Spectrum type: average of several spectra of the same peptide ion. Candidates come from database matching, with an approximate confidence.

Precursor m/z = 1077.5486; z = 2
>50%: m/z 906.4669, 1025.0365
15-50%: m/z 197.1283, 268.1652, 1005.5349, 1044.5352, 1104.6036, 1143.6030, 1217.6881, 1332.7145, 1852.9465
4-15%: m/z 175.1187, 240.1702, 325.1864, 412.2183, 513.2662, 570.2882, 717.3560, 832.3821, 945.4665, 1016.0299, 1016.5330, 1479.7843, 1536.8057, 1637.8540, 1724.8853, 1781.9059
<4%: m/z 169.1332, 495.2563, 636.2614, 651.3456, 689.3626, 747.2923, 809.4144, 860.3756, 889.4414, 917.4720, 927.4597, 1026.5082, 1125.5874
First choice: LM[Carbamidomethyl]AGSTGFDLVVPSASFLER
Estimated confidence: very likely
Runners-up: [Carbamidomethyl]-LMAGSTGFDLVVPSASFLER [long shot]
Explained intensity: 59% | Protein: Putrescine-binding periplasmic protein PotF (potF, P31133) | Stretches of unproven order: L1-M2, S14-A15, S16-E19
Annotated peaks for the leading candidate:
  906.4669 y8
  1005.5349 y9
  197.1283 internal VP
  1104.6036 y10
  1217.6881 y11
  1852.9465 y18
  1332.7145 y12
  1536.8057 y14
  1781.9059 y17
  175.1187 y1
  1479.7843 y13
  1637.8540 y15
  1724.8853 y16
  889.4414 y8-NH3
  809.4144 y7
  651.3456 y5
  169.1332 internal VP-CO

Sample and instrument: The sample comes from Escherichia coli. Precursors were fragmented using HCD.